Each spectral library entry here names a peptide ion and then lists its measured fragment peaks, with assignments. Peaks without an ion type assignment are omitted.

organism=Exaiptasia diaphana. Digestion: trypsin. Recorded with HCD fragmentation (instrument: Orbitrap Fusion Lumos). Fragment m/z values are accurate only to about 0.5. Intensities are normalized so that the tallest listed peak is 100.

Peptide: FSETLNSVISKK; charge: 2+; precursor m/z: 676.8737
[129.1] 100 y1-H2O
[147.1] 33 y1
[207.2] 18 a2
[217.1] 25 b2-H2O
[235.1] 16 b2
[258.2] 12 y2-NH3
[346.1] 14 b3-H2O
[362.3] 23 y3
[475.3] 17 y4
[574.4] 12 y5
[603.5] 18 y11++
[644.4] 15 y6-NH3
[661.5] 23 y6
[668.2] 29 parent-H2O++
[775.5] 26 y7
[888.6] 23 y8
[889.6] 12 y8 M+1
[989.7] 26 y9
[990.7] 12 y9 M+1
[1118.7] 17 y10
[1205.7] 13 y11
How sure: very strong, 99%